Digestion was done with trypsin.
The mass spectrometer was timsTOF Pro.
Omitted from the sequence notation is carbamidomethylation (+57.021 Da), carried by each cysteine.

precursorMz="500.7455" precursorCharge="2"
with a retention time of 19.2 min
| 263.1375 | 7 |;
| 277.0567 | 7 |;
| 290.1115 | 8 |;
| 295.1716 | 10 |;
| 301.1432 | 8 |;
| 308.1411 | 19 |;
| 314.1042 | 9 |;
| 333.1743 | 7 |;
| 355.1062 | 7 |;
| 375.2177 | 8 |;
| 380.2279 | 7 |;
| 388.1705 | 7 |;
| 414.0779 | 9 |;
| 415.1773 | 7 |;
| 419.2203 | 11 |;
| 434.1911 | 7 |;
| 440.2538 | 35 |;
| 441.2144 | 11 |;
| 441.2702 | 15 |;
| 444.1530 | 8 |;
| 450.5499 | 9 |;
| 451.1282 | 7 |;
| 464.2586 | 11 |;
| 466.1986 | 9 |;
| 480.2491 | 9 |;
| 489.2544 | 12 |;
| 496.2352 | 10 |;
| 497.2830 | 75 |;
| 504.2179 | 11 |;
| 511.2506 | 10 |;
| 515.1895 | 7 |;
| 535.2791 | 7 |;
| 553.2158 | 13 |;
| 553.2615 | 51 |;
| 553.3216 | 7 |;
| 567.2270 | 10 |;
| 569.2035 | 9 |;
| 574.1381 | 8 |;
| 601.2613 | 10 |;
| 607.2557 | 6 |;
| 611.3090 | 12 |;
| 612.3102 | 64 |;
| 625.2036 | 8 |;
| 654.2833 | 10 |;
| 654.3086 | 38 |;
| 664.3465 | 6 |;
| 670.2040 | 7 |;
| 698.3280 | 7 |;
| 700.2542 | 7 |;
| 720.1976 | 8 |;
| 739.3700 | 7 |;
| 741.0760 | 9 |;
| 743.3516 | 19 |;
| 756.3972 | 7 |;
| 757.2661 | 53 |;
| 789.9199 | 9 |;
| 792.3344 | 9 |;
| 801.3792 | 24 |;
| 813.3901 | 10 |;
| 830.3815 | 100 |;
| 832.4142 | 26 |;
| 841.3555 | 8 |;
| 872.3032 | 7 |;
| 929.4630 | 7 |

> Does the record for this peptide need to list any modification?
No modifications to list.

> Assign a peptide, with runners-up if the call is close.
AVSMDGPPAR, confident, 98%

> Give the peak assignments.
497.2830 is y5, 504.2179 is b5, 612.3102 is y6, 743.3516 is y7, 830.3815 is y8